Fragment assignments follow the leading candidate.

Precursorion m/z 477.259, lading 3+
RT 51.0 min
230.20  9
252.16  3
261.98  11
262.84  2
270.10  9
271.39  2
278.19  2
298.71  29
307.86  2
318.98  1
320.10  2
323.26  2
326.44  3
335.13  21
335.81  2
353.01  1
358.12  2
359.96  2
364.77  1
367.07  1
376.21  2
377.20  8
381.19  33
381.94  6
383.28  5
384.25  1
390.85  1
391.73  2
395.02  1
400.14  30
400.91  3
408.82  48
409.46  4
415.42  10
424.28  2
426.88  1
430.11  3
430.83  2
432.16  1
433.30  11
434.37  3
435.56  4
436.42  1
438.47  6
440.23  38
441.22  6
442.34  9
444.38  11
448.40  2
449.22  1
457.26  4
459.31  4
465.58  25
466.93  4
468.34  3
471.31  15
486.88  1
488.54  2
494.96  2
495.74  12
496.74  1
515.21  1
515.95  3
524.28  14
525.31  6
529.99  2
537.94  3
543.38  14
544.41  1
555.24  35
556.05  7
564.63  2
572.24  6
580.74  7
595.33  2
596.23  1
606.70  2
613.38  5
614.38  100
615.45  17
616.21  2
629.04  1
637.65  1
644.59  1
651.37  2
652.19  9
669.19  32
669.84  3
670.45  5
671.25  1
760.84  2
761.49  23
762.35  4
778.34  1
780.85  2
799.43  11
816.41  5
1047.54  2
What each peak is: 614.38 = b4; 408.82 = y7²⁺; 440.23 = y4; 555.24 = y5; 381.19 = b5²⁺; 669.19 = y6; 400.14 = y7-NH3²⁺ or y7-H2O²⁺; 761.49 = b5; 335.13 = y6²⁺; 615.45 = b4 isotope; 471.31 = precursor-H2O³⁺; 543.38 = b3; 524.28 = b8²⁺; 495.74 = b7²⁺; 444.38 = y8²⁺; 442.34 = b2; 270.10 = y2; 556.05 = y5 isotope; 441.22 = y4 isotope; 383.28 = y3; 816.41 = y7; 762.35 = b5 isotope; 252.16 = y2-H2O; 1047.54 = b8; 494.96 = y9²⁺; 544.41 = b3 isotope; 384.25 = y3 isotope
What it could be:
1. [TMT6plex]-VITAFNDGLNH - 99%
Mods: a TMT 6/10/11-plex tag on the N-terminus | Chemical formula: C61[13C]4H101N16[15N]O19 | Theoretical neutral mass: 1428.7564 Da | Share of listed intensity explained: 64% | Cleavage: one end was not made by the enzyme

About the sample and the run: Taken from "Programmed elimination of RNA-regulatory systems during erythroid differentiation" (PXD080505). Species listed for the study: Homo sapiens and Mus musculus. Sample conditions: material: sorted blood reticulocytes; method: TMT multiplexed, SPS-MS3 with FAIMS; fraction: BPRP fraction 08. Proteolysis: trypsin. Which fragmentation method? CID. Expect fragment mass errors of up to 0.5 m/z.